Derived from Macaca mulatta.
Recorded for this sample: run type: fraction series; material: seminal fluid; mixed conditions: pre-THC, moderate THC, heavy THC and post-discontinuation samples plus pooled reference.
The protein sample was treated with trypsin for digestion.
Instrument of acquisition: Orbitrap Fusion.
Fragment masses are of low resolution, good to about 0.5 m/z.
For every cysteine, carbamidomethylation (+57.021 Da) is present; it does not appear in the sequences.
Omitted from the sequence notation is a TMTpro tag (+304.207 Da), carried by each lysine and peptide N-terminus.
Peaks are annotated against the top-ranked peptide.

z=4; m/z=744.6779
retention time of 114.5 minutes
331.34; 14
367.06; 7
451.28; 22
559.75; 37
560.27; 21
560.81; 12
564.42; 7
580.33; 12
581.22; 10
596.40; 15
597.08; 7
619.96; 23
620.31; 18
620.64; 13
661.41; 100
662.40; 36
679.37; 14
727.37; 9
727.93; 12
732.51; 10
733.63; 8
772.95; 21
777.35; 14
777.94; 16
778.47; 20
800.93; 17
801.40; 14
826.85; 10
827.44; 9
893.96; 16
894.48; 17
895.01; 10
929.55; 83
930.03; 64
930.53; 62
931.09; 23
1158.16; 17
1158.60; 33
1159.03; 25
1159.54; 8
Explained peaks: 451.28 -> y1 | 564.42 -> y2 | 661.41 -> y3 | 331.34 -> y3(2+) | 732.51 -> y4 | 367.06 -> y4(2+) | 559.75 -> y7(2+) | 727.37 -> b7(2+) | 800.93 -> b8(2+) | 894.48 -> b9(2+) | 929.55 -> b10(2+) | 1158.60 -> b14(2+) | 679.37 -> y9-H2O(2+) | 662.40 -> y3 M+1
First choice: KEDLVFIFWAPECAPLK (prob. 99%)
Modified residues: only the fixed ones
Molecular formula: C123[13C]21H222N24[15N]6O34S
Precursor mass error: +0.4 ppm
Backbone bonds with an ion: 8 of 16
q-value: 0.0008
Residues the ladder does not order: K1-I7, P11-C13